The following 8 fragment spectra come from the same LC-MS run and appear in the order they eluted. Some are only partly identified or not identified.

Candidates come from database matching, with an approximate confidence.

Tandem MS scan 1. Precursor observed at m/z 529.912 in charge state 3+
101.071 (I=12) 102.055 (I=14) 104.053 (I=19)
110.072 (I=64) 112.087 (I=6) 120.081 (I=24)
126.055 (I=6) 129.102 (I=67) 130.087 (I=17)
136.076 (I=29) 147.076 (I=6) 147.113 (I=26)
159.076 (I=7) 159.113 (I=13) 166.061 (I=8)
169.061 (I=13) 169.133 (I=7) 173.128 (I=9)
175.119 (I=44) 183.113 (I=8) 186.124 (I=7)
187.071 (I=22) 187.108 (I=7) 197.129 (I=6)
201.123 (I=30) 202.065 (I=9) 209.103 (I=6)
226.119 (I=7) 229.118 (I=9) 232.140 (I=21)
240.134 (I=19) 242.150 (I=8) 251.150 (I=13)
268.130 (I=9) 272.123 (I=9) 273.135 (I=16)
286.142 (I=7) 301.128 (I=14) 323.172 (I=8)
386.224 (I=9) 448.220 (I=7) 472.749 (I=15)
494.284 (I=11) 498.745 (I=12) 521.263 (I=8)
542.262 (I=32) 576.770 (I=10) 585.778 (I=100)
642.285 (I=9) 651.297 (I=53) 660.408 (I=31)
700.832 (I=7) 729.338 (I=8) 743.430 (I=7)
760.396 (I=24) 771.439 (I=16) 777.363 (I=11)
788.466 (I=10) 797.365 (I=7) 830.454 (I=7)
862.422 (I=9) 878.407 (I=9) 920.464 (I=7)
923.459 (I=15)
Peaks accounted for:
ion	m/z
y1 +R	175.119
y3 +YR	494.284
y7++	448.220
y8++ +T	498.745
y9++ +S	542.262
y10++ +S	585.778
y11++ +M	651.297
y12++ +V	700.832
y13++ +G	729.338
b2 +EG	187.071
b3 +V	286.142
y6-NH3	777.363
y7-NH3	878.407
y10-H2O++	576.770
y11-H2O++	642.285
b2-H2O	169.061
b3-H2O	268.130
a1	102.055
a2	159.076
imm(Q)	101.071
imm(M)	104.053
imm(R-NH3)	112.087
imm(Y)	136.076
Best hit: EGVMSSTTGQDYRR as its M+1 isotope
P(correct): 99%

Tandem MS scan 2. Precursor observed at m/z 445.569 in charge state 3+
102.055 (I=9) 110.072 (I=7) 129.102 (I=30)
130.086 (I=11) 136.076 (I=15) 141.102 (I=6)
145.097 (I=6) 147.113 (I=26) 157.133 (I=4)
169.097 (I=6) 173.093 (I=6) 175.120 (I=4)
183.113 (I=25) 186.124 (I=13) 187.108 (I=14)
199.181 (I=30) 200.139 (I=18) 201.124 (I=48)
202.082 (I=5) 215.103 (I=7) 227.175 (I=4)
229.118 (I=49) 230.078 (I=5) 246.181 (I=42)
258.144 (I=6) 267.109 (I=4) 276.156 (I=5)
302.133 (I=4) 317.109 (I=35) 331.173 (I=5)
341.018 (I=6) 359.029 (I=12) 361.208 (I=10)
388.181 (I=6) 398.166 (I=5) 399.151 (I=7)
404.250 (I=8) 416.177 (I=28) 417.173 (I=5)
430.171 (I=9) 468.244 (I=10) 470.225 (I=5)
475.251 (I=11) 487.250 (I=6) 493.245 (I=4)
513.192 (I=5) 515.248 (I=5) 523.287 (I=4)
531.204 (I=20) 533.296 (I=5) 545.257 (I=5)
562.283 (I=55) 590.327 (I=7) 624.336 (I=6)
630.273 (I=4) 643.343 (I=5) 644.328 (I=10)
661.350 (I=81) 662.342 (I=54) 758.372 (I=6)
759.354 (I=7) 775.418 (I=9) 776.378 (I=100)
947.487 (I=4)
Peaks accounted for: no ion series assigned
Best hit: unidentified

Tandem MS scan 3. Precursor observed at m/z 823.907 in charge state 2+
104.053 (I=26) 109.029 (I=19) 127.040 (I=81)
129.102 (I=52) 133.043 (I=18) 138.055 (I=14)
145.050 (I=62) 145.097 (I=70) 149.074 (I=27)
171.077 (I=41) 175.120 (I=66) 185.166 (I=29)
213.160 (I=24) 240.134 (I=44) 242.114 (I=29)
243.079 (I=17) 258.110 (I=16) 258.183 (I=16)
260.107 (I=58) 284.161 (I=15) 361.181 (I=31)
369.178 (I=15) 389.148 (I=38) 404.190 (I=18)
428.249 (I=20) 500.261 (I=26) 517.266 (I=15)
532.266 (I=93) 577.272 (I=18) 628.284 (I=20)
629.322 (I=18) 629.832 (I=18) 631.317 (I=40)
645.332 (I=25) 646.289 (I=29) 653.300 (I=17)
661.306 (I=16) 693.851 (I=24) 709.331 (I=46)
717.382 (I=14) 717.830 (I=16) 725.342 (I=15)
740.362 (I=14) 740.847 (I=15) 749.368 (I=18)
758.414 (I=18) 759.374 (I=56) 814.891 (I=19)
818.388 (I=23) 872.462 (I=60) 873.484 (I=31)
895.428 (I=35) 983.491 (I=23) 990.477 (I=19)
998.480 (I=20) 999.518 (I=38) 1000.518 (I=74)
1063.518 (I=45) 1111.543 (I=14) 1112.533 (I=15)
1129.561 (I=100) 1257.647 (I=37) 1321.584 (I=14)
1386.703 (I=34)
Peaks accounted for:
ion	m/z
y1 +R	175.120
y3 +ND	404.190
y4 +L	517.266
y5 +N	631.317
y6 +Q	759.374
y7 +L	872.462
y8 +Q	1000.518
y9 +E	1129.561
y10 +K	1257.647
y10++	629.322
y11 +E	1386.703
y11++	693.851
b2 +MQ	260.107
b3 +E	389.148
b5 +KE	646.289
y8-NH3	983.491
y9-H2O	1111.543
y9-NH3	1112.533
y12-NH3++	749.368
b2-NH3	243.079
b5-H2O	628.284
prec-NH3++	814.891
int. QE	258.110
imm(M)	104.053
Best hit: MQEKEQLQNLNDR as its M+1 isotope
P(correct): 99%

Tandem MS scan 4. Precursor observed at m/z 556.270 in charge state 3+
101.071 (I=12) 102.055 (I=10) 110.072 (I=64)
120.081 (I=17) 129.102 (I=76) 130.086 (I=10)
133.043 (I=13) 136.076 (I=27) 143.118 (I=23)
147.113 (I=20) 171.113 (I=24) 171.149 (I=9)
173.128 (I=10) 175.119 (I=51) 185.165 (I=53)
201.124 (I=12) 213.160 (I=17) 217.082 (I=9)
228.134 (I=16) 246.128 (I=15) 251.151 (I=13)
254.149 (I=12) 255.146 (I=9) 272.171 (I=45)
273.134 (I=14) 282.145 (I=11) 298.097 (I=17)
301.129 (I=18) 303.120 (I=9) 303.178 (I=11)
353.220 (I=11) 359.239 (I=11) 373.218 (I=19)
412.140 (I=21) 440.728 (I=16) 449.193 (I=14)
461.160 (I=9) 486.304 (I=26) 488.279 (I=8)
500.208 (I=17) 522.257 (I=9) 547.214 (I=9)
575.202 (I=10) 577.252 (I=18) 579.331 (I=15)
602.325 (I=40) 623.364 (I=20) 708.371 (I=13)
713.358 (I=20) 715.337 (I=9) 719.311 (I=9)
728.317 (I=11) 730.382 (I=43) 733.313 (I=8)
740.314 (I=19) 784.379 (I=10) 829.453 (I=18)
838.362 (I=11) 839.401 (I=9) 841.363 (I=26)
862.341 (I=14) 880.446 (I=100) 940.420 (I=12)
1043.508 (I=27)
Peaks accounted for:
ion	m/z
y1 +K	147.113
y3 +T(fo)P	373.218
y4 +L	486.304
y5 +H	623.364
y7 +PC(cam)	880.446
y7++	440.728
y8 +Y	1043.508
y8++	522.257
y12++	784.379
b2 +VL	213.160
y1-H2O	129.102
y1-NH3	130.086
y5-H2O++	303.178
y11-NH3++	719.311
a2	185.165
imm(H)	110.072
imm(C(cam))	133.043
imm(Y)	136.076
Best hit: VLNC(cam)HYPC(cam)HLT(fo)PK
P(correct): 35%

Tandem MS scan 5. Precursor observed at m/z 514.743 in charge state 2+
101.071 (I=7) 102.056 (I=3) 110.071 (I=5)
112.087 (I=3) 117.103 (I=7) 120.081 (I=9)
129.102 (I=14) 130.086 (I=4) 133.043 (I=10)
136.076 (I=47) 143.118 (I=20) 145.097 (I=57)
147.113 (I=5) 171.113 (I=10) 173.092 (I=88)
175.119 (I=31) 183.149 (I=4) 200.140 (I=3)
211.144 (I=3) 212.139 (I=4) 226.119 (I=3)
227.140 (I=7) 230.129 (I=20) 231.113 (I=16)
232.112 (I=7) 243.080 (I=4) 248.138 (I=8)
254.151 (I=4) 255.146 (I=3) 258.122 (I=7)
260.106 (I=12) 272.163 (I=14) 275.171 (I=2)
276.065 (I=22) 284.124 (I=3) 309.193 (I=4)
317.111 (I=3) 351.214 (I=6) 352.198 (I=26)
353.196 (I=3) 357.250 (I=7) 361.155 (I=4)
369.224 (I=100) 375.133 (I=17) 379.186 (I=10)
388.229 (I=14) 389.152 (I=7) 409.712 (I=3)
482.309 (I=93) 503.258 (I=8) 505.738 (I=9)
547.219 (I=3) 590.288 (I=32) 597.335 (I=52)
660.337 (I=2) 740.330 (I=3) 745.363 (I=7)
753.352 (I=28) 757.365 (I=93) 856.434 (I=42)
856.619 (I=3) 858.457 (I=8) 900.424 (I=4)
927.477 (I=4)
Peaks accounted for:
ion	m/z
y1 +R	175.119
y3 +NV	388.229
y4 +D	503.258
y5 +S	590.288
y6 +Y	753.352
y7 +F	900.424
b2-H2O	258.122
a1	101.071
a2	248.138
prec-H2O++	505.738
imm(R-NH3)	112.087
imm(F)	120.081
imm(Y)	136.076
Best hit: QFYSDNVR
P(correct): 90%

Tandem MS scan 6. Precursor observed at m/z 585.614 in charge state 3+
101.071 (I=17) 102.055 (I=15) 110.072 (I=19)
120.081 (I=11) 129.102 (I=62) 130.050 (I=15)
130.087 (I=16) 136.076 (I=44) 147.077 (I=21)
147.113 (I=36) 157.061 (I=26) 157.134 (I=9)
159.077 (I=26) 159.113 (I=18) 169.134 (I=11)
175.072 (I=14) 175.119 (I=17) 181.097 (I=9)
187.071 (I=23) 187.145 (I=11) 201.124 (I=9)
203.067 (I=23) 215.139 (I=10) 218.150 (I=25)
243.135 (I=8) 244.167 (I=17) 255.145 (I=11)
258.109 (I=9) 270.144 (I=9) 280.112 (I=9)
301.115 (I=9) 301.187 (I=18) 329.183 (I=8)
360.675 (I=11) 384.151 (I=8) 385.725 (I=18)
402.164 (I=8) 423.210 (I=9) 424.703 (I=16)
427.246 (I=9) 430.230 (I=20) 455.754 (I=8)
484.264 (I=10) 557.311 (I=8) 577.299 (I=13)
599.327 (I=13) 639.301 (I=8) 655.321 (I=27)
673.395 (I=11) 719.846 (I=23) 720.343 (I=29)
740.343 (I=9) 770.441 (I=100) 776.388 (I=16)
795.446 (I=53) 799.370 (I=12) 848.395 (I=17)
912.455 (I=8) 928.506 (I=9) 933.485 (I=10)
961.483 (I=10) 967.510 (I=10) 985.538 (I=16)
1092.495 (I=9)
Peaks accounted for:
ion	m/z
y1 +K	147.113
y2 +A	218.150
y5 +YEE	639.301
y6 +T	740.343
y11++	655.321
y12++ +E	719.846
y13++ +L	776.388
b2 +SD	203.067
y1-H2O	129.102
y1-NH3	130.087
y2-NH3	201.124
y3-H2O	329.183
a2	175.072
imm(Q)	101.071
imm(E)	102.055
imm(Y)	136.076
y12++ isotope	720.343
Best hit: SDLEAQRDVTYEEAK as its M+1 isotope
P(correct): 99%

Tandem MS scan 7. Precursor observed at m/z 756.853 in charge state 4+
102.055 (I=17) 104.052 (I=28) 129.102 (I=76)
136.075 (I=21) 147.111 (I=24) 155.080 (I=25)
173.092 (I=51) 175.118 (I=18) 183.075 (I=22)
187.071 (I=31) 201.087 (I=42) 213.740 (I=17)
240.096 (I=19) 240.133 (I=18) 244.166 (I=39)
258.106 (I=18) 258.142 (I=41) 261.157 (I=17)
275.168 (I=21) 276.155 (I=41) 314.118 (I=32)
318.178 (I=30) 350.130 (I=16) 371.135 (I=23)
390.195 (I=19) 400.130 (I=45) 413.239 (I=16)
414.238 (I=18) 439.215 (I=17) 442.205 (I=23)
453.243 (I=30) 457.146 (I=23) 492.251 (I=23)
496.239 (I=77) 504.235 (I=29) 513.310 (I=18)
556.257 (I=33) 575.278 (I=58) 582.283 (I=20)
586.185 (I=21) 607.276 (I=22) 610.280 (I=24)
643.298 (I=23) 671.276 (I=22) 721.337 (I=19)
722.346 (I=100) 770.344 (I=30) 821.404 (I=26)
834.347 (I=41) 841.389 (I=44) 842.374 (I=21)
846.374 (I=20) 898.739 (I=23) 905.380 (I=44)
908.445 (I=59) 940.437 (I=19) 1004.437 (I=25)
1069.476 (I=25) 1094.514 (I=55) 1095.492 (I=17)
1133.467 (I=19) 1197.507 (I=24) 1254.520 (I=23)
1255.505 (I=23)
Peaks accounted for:
ion	m/z
y1 +R	175.118
y4 +YAM(ox)	556.257
y5 +D	671.276
y6 +Y	834.347
y7 +A	905.380
y8 +V	1004.437
y20+++	770.344
b2 +EA	201.087
b2-H2O	183.075
b3-H2O	314.118
b4-H2O	371.135
a1	102.055
a2	173.092
imm(M)	104.052
imm(Y)	136.075
Best hit: EAMGVVQHHDGVSGTEKQEVAYDYAM(ox)R as its M+1 isotope
P(correct): 85%

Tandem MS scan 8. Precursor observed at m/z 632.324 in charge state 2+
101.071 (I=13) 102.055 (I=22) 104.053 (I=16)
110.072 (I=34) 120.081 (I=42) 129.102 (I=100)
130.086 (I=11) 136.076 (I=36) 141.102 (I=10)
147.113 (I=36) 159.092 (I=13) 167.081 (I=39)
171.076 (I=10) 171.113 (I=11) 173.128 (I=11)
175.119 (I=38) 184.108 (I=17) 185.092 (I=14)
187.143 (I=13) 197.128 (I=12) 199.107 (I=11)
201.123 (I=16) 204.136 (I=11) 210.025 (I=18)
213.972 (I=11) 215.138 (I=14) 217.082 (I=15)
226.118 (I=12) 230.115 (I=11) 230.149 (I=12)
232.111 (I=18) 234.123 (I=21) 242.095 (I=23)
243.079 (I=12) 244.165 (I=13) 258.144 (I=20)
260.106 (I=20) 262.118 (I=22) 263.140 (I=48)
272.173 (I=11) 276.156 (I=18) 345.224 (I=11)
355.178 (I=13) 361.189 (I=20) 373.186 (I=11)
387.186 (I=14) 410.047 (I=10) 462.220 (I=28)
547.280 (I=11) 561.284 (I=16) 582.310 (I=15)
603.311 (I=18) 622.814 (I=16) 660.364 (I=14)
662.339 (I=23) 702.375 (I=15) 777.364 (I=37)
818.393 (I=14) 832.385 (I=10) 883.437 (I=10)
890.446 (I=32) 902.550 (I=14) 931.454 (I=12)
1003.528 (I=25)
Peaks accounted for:
ion	m/z
y1 +K	147.113
y2 +E	276.156
y4 +GE	462.220
y5 +V	561.284
y6 +T	662.339
y7 +D	777.364
y8 +I	890.446
y9 +I	1003.528
b2 +QM	260.106
b3 +I	373.186
y1-H2O	129.102
y1-NH3	130.086
y2-H2O	258.144
y3-H2O	387.186
b2-H2O	242.095
b2-NH3	243.079
b3-H2O	355.178
a1	101.071
a2	232.111
prec-H2O++	622.814
imm(E)	102.055
imm(M)	104.053
Best hit: QMIIDTVGEEK as its M+1 isotope
P(correct): 90%

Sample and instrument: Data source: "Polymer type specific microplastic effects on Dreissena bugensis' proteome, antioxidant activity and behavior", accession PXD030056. Species: Dreissena rostriformis bugensis. The protease here was trypsin. What were the spectra measured on? Q Exactive HF-X.